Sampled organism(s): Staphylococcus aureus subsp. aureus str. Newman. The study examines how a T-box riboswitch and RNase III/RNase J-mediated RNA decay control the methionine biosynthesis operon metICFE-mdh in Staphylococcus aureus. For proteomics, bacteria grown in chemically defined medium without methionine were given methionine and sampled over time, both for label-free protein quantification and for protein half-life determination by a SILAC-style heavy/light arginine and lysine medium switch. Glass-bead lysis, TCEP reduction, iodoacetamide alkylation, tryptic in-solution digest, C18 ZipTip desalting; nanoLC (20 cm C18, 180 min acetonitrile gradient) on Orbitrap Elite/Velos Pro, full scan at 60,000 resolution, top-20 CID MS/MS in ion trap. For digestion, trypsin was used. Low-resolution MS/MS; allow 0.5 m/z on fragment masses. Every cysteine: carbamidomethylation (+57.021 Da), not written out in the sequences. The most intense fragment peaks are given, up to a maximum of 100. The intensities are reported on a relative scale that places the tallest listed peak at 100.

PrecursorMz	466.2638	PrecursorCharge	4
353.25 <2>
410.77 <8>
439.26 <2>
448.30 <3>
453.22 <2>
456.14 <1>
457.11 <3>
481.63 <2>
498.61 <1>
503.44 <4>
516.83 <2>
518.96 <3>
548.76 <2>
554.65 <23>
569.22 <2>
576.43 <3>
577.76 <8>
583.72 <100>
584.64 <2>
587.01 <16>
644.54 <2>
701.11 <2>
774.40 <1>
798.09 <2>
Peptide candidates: {"LSNFLK(+8)DSEDK(+8)LTSIK(+8)": "99%"}
Mods: a heavy SILAC label on K6, a heavy SILAC label on K11 and a heavy SILAC label on K16 | Mass error: +0.1 ppm | Bonds covered: 9 of 15 | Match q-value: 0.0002 | Protein match: Polyribonucleotide nucleotidyltransferase (NWMN_0470, A0A0H3K746)
Assigned peaks: 410.77 y7++, 448.30 b8-H2O++, 457.11 b8++, 518.96 y9++, 554.65 y14+++, 569.22 y5, 576.43 y10++, 577.76 y15-H2O+++, 583.72 y15+++, 701.11 y12++, 798.09 b14++